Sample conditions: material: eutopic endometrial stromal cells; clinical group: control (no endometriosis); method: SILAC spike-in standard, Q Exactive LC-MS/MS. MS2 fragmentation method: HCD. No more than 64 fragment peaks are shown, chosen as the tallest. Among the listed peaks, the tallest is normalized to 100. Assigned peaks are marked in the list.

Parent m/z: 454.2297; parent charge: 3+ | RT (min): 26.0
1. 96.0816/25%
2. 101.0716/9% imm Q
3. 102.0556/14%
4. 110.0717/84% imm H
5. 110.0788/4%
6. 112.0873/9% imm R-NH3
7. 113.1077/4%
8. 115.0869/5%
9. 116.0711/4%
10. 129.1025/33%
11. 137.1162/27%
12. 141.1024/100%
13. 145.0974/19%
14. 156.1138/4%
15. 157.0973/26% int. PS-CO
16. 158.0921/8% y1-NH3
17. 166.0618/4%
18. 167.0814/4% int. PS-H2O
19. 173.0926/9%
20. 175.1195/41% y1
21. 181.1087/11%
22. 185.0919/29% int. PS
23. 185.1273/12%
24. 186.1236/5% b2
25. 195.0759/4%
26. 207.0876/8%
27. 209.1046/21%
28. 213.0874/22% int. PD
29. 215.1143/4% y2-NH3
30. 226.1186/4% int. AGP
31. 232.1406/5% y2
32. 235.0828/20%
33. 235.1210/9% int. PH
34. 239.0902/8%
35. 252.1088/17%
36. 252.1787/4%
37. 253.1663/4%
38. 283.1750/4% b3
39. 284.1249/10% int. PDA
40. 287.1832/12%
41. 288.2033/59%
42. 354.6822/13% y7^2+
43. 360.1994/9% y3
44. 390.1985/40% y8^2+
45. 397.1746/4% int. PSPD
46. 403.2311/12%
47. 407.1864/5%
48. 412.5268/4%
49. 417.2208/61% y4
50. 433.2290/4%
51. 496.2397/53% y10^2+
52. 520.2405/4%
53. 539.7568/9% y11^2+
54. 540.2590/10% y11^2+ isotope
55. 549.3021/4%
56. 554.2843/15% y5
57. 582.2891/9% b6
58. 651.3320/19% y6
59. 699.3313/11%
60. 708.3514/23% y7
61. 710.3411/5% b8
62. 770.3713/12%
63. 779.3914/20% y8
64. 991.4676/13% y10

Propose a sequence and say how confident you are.
GKPSPDAGPHGQGR (prob. 99%)

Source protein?
Reticulocalbin-3 (RCN3, Q96D15), residues 20 to 33.

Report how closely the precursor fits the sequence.
Calculated m/z 454.2287 implies an error of +2.1 ppm.

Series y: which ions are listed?
y1, y2, y3, y4, y5, y6, y7, y8, y10 and y11.